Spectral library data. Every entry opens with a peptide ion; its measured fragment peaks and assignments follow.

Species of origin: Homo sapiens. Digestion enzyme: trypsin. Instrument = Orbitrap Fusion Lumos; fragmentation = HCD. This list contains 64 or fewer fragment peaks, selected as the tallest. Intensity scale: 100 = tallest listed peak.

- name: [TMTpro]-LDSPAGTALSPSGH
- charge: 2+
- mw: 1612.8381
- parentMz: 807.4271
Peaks
m/z 110.07, intensity 19, assignment H immonium
m/z 156.08, intensity 54, assignment y1
m/z 157.10, intensity 3
m/z 178.40, intensity 20
m/z 178.41, intensity 21
m/z 195.09, intensity 7, assignment y2-H2O
m/z 213.10, intensity 38, assignment y2
m/z 224.10, intensity 4
m/z 230.17, intensity 6
m/z 260.12, intensity 4
m/z 292.10, intensity 6
m/z 300.13, intensity 16, assignment y3
m/z 305.21, intensity 5, assignment cleaved tag
m/z 310.12, intensity 3
m/z 351.18, intensity 5
m/z 361.16, intensity 5
m/z 379.17, intensity 8, assignment y4-H2O
m/z 390.30, intensity 4, assignment a1
m/z 394.73, intensity 4
m/z 397.18, intensity 100, assignment y4
m/z 418.30, intensity 16, assignment b1
m/z 423.24, intensity 4
m/z 464.76, intensity 17
m/z 466.21, intensity 5, assignment y5-H2O
m/z 473.76, intensity 6
m/z 484.22, intensity 37, assignment y5
m/z 500.28, intensity 13
m/z 533.33, intensity 38, assignment b2
m/z 592.36, intensity 3, assignment a3
m/z 597.30, intensity 6, assignment y6
m/z 598.32, intensity 4
m/z 602.35, intensity 4, assignment b3-H2O
m/z 620.36, intensity 31, assignment b3
m/z 668.34, intensity 6, assignment y7
m/z 760.45, intensity 5, assignment a5
m/z 766.40, intensity 6
m/z 769.38, intensity 3, assignment y8
m/z 775.40, intensity 14
m/z 788.45, intensity 17, assignment b5
m/z 798.42, intensity 7, assignment p-H2O^2+
m/z 826.41, intensity 6, assignment y9
m/z 845.47, intensity 13, assignment b6
m/z 918.52, intensity 4, assignment a7
m/z 928.51, intensity 12, assignment b7-H2O
m/z 946.52, intensity 21, assignment b7
m/z 973.53, intensity 4
m/z 989.56, intensity 6, assignment a8
m/z 994.50, intensity 6, assignment y11
m/z 999.54, intensity 12, assignment b8-H2O
m/z 1017.56, intensity 39, assignment b8
m/z 1081.53, intensity 8, assignment y12
m/z 1102.64, intensity 5, assignment a9
m/z 1112.63, intensity 3, assignment b9-H2O
m/z 1130.64, intensity 36, assignment b9
m/z 1189.68, intensity 8, assignment a10
m/z 1199.66, intensity 16, assignment b10-H2O
m/z 1217.67, intensity 33, assignment b10
m/z 1389.66, intensity 3
m/z 1401.75, intensity 3, assignment b12
m/z 1452.71, intensity 4
m/z 1453.71, intensity 6
m/z 1457.73, intensity 3
m/z 1458.75, intensity 6
m/z 1459.73, intensity 3
Estimated probability: 99%

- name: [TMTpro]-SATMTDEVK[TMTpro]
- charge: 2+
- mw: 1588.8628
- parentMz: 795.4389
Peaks
m/z 173.15, intensity 5
m/z 178.40, intensity 59
m/z 178.41, intensity 28
m/z 179.17, intensity 3
m/z 230.17, intensity 41
m/z 232.18, intensity 10
m/z 233.18, intensity 13
m/z 305.21, intensity 25, assignment cleaved tag
m/z 364.25, intensity 4, assignment a1
m/z 388.29, intensity 8
m/z 392.25, intensity 37, assignment b1
m/z 435.29, intensity 7, assignment a2
m/z 445.27, intensity 5, assignment b2-H2O
m/z 451.32, intensity 87, assignment y1
m/z 463.28, intensity 25, assignment b2
m/z 520.31, intensity 4
m/z 536.34, intensity 6, assignment a3
m/z 546.32, intensity 5, assignment b3-H2O
m/z 550.39, intensity 36, assignment y2
m/z 564.33, intensity 35, assignment b3
m/z 564.78, intensity 3
m/z 589.26, intensity 3
m/z 661.42, intensity 11, assignment y3-H2O
m/z 667.38, intensity 9, assignment a4
m/z 677.36, intensity 6, assignment b4-H2O
m/z 679.43, intensity 51, assignment y3
m/z 695.37, intensity 29, assignment b4
m/z 763.42, intensity 7
m/z 772.44, intensity 3
m/z 773.43, intensity 6
m/z 777.43, intensity 4, assignment y4-NH3
m/z 778.41, intensity 4, assignment b5-H2O
m/z 786.43, intensity 30, assignment p-H2O^2+
m/z 893.44, intensity 4, assignment b6-H2O
m/z 895.51, intensity 33, assignment y5
m/z 911.45, intensity 78, assignment b6
m/z 984.44, intensity 3
m/z 1012.50, intensity 11, assignment a7
m/z 1026.55, intensity 23, assignment y6
m/z 1040.49, intensity 80, assignment b7
m/z 1111.56, intensity 10, assignment a8
m/z 1121.55, intensity 4, assignment b8-H2O
m/z 1124.52, intensity 3
m/z 1127.59, intensity 21, assignment y7
m/z 1139.56, intensity 56, assignment b8
m/z 1157.57, intensity 8
m/z 1198.63, intensity 22, assignment y8
m/z 1206.59, intensity 3
m/z 1267.65, intensity 3
m/z 1285.66, intensity 23
m/z 1342.69, intensity 5
m/z 1357.70, intensity 10
m/z 1360.71, intensity 23
m/z 1410.73, intensity 8
m/z 1411.72, intensity 17
m/z 1414.73, intensity 6
m/z 1415.73, intensity 6
m/z 1416.74, intensity 13
m/z 1427.74, intensity 20
m/z 1428.74, intensity 84
m/z 1429.74, intensity 100
m/z 1432.75, intensity 54
m/z 1433.75, intensity 67
m/z 1434.75, intensity 89
Estimated probability: 99%